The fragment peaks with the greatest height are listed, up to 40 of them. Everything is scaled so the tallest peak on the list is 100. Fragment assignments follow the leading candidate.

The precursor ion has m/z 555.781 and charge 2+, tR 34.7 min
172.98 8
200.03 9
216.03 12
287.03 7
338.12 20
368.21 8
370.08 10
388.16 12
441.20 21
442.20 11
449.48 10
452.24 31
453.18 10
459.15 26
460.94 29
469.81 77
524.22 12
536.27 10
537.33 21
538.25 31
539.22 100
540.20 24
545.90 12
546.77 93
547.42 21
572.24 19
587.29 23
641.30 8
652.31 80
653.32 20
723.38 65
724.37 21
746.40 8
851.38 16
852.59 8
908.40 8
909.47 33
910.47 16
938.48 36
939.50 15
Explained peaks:
* 338.12 = y2 +YR
* 452.24 = y3 +N
* 539.22 = y4 +S
* 652.31 = y5 +L
* 723.38 = y6 +A
* 851.38 = y7 +Q
* 938.48 = y8 +S
* 469.81 = y8(2+)
* 172.98 = b2 +TA
* 388.16 = b4 +SQ
* 459.15 = b5 +A
* 572.24 = b6 +L
* 370.08 = b4-18
* 441.20 = b5-18
* 641.30 = b7-18
* 908.40 = a9
* 546.77 = prec-18(2+)
* 453.18 = y3+i
* 540.20 = y4+i
* 653.32 = y5+i
* 724.37 = y6+i
* 939.50 = y8+i
Rank 1: TASQALSNYR
Confidence in the match: confident
Other candidates: nothing close
Modified residues: none
Elemental formula: C46H75N15O17
Monoisotopic mass: 1109.5465 Da
Explained intensity: 72%
Bonds covered: 7 of 9
Protein's organism: Thermaerobacillus caldiproteolyticus
Order taken from the database: T1-A2, Y9-R10

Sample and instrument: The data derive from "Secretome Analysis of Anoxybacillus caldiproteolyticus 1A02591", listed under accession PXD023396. The sample was obtained from Thermaerobacillus caldiproteolyticus. The sample: strain: 1A02591; material: culture supernatant (secretome); medium: casein medium (0.3% casein, 0.2% yeast extract, artificial seawater, pH 7.5); time: 12 h growth at 55°C; extract: TCA/acetone precipitated proteins, trypsin digest; genome: JAEILW000000000. The proteins had been digested by trypsin. Instrument used: LTQ Orbitrap Elite. Fragmentation used: CID. Fragment masses are of low resolution, good to about 0.5 m/z.